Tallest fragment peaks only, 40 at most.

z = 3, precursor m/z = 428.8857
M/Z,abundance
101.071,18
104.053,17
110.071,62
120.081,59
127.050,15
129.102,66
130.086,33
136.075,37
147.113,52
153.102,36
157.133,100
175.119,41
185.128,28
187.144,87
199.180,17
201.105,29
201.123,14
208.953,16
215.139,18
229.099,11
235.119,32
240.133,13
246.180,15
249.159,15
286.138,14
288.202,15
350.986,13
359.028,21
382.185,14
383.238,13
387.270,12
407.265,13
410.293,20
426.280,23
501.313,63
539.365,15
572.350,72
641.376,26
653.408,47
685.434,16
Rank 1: AIPMNM[Oxidation]LDHVK (confidence 40%); alternatively AIPM[Oxidation]NMLDHVK (confidence 15%)
Annotated peaks (first sequence): [(104.053, "Imm-M"), (110.071, "Imm-H"), (129.102, "y1-H2O"), (130.086, "y1-NH3"), (147.113, "y1"), (157.133, "a2"), (185.128, "b2"), (246.180, "y2"), (383.238, "y3")]

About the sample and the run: Sample: Drosophila melanogaster. Digestion of the proteins employed trypsin. Data were collected with HCD fragmentation on Q Exactive.